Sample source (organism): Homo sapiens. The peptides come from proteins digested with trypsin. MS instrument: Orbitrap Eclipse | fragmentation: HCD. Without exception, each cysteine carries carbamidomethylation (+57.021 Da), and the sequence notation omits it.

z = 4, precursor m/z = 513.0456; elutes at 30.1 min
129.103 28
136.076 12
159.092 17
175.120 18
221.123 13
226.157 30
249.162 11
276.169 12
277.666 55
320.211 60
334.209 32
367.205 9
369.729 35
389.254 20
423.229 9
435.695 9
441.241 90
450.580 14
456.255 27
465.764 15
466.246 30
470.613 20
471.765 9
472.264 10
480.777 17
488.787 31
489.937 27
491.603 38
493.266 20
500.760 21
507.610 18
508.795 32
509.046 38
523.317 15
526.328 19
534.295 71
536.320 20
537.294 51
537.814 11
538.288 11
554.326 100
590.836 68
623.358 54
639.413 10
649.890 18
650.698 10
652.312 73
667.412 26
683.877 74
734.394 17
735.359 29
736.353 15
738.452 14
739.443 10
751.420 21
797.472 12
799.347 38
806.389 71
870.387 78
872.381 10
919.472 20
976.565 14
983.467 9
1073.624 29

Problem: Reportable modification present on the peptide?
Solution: No, none to report.

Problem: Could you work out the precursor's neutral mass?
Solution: That works out to 2048.153 Da: (m/z − 1.00728) × 4.

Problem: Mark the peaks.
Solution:
175.120  y1 +R
276.169  y2 +T
389.254  y3 +L
536.320  y4 +F
623.358  y5 +S
751.420  y6 +Q
976.565  y8 +PK
488.787  y8 2+
650.698  y16 3+
797.472  b7
480.777  b8 2+ +Y
1073.624  b9 +I
649.890  b11 2+ +PK
734.394  y6-NH3
367.205  y6-H2O 2+
471.765  b8-H2O 2+
472.264  b8-NH3 2+
508.795  precursor-NH3 4+
136.076  Y immonium
509.046  precursor-NH3 4+ isotope

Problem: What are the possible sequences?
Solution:
* VLRENGKYIPKQSFLTR	near certain
Probably co-isolated: RFHLIAM[Oxidation]DAYQR [z=3] - b3 441.241, y3 466.246, b4 554.326, y5 652.312, b5 667.412, b6 738.452, y6 799.347, y7 870.387, y8 983.467